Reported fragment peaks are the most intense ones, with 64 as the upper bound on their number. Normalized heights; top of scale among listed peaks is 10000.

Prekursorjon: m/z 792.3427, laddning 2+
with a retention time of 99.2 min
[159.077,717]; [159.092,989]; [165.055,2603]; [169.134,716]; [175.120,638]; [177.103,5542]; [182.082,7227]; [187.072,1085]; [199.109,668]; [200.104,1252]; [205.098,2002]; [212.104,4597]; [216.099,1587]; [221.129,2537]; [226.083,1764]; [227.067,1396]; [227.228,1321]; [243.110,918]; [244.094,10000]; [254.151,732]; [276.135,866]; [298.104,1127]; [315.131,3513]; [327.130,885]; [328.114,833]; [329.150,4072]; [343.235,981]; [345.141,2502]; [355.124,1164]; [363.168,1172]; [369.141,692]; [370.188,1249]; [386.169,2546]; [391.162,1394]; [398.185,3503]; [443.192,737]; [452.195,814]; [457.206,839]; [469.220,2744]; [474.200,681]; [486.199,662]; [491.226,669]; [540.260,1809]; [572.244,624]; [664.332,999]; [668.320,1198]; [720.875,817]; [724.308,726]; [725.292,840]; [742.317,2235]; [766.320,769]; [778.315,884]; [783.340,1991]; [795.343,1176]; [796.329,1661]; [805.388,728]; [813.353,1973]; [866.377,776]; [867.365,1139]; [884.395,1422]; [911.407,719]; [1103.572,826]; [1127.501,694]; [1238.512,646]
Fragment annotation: 182.08 y1, 329.15 y2, 386.17 y3, 457.21 y4, 244.09 b2, 345.14 b3, 742.32 b6, 813.35 b7, 884.40 b8, 226.08 b2-18, 227.07 b2-17, 327.13 b3-18, 328.11 b3-17, 724.31 b6-18, 725.29 b6-17, 795.34 b7-18, 796.33 b7-17, 866.38 b8-18, 867.37 b8-17, 1238.51 b12-17, 216.10 a2, 783.34 parent-18^2+, 159.08 int. DA-28, 177.10 int. GF-28, 187.07 int. DA, 199.11 int. TP, 200.10 int. AQ, 205.10 int. GF, 212.10 int. PN, 276.14 int. AGF, 315.13 int. AQD, 391.16 int. DAGF, 398.19 int. PNW, 469.22 int. PNWA, 540.26 int. PNWAA, 668.32 int. PNWAAQ, 159.09 W immonium
First choice: NETPNWAAQDAGFY
ID confidence: 99%
Mods: none
Molecular formula: C71H94N18O24
Monoisotopic mass: 1582.6688 Da
Explained intensity: 75%
Cleavages seen: 9 of 13
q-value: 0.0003
Organism: Danio rerio
Neutral mass: 1582.671 Da
Order not shown by the fragments: N1-E2, P4-W6, Q9-D10

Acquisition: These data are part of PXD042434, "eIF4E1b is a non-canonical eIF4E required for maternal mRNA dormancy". Material from Danio rerio was analysed. Anti-GFP agarose immunoprecipitation from oocyte or embryo lysates, on-bead tryptic digestion; nanoLC (PepMap C18, 120 min gradient) on Orbitrap Exploris 480 or Orbitrap Eclipse with FAIMS, data-dependent acquisition. Proteins were subjected to digestion with trypsin. How were the ions fragmented? By HCD.